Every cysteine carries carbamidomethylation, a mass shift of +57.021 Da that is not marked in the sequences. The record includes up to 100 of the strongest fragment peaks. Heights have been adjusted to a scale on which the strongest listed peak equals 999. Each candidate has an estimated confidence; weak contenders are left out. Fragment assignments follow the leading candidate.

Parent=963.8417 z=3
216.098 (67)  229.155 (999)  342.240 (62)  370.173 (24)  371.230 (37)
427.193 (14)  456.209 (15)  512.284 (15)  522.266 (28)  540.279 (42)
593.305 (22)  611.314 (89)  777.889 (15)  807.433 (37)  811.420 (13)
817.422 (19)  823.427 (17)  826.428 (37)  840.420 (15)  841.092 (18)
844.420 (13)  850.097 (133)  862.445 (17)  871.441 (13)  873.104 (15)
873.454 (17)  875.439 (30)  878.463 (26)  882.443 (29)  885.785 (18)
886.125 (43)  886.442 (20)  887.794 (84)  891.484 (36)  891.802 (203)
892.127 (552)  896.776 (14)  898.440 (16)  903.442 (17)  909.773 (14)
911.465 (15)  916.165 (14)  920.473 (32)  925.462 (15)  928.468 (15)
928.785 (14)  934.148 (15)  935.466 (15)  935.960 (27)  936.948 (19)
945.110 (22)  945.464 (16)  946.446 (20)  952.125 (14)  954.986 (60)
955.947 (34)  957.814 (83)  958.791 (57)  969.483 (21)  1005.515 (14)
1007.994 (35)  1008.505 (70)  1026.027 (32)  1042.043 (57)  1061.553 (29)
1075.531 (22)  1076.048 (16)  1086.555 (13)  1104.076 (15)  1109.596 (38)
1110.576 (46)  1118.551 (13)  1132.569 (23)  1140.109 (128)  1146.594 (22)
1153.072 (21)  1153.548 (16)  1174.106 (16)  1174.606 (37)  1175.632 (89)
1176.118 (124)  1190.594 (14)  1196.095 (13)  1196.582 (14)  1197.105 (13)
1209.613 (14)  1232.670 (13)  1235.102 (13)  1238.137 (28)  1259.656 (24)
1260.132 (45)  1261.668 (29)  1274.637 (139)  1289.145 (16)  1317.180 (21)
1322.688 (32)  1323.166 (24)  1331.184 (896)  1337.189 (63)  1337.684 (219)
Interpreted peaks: 229.16 y2 | 342.24 y3 | 370.17 b4 | 427.19 b5 | 512.28 a6 | 522.27 b6-H2O | 540.28 b6 | 593.31 b7-H2O | 611.31 b7 | 807.43 b9 | 878.46 b17²⁺ | 969.48 b19-H2O²⁺ | 1042.04 y20²⁺ | 1075.53 b21²⁺ | 1132.57 b23²⁺ | 1140.11 y22²⁺ | 1175.63 y23²⁺ | 1274.64 b26²⁺ | 1322.69 b27-NH3²⁺ | 1331.18 b27²⁺
Likeliest peptide: SGPQGIAPVPPPRDLSWEAGHGGNVALPL
Certainty: good
Could also be: none close
Mods: none
Calculated monoisotopic mass: 2888.4933 Da
Precursor mass error: +3.4 ppm
Intensity explained: 47%
Bond coverage: 10 of 28
Observed mass: 2888.503 Da

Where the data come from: Sample conditions: run type: standard. The fragments were produced by HCD. Material: synthetic peptides.